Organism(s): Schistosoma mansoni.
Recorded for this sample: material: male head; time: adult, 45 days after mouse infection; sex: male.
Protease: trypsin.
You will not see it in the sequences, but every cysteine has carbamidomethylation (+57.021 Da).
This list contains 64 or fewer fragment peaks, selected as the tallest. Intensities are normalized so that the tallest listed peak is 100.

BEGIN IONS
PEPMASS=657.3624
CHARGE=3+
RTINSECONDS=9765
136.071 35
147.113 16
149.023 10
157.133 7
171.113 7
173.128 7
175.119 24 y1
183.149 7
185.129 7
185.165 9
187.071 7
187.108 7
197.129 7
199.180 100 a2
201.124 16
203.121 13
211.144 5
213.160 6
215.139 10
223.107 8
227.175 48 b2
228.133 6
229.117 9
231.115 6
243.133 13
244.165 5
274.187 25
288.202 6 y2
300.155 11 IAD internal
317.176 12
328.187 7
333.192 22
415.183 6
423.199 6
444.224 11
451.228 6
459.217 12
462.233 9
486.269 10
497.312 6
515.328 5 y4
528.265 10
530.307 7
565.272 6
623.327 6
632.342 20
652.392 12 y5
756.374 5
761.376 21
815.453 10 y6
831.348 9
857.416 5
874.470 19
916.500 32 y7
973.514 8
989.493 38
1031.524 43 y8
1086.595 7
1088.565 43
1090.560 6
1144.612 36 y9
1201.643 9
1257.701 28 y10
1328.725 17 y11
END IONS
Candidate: LIADTQALLDTYHNLIR 99%
Formula: C88H144N24O27 | Precursor error: +1.1 ppm | Share of listed intensity explained: 39% | Backbone bonds with an ion: 11 of 16 | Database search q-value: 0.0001 | Protein: Putative dynactin subunit 3 (Dynactin light chain p24) (A0A3Q0KML8) | Location: 144-160 | Observed mass: 1969.065 Da | Stretches of unproven order: A3-Q6, N14-L15
Likely co-fragmented peptide: ILVDLEGLEWK/2 at m/z 657.87, with 147.11: y1; 333.19: y2; 462.23: y3; 632.34: y5; 874.47: y7; 989.49: y8; 1088.57: y9; 1201.64: y10